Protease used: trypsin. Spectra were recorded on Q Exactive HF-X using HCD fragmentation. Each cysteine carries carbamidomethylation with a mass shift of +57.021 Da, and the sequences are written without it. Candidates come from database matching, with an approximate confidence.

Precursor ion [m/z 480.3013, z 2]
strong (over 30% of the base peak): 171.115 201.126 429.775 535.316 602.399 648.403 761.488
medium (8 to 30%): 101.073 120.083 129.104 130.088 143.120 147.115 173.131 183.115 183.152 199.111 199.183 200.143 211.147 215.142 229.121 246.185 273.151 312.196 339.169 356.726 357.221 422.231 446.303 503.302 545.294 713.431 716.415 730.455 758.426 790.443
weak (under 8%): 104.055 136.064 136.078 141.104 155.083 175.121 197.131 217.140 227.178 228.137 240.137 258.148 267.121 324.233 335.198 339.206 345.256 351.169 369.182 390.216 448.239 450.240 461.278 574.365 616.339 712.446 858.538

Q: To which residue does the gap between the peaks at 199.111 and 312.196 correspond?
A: That is a gap of 113.085, so it matches leucine or isoleucine (L/I) (residue mass 113.084).

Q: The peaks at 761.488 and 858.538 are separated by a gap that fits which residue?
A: They sit 97.050 apart, and that matches proline (P) (residue mass 97.053).

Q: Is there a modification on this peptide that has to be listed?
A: Modifications to report: none.

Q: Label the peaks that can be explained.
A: y1 147.115 | y3 335.198 | y4 422.231 | y5 535.316 | y6 648.403 | y7 761.488 | y8 858.538 | y8^2+ 429.775 | b2 199.111 | b3 312.196 | y1-18 129.104 | y1-17 130.088 | a2 171.115 | int. PLI 324.233

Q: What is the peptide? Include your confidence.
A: TPLIISSTK
Confidence in the match: 99%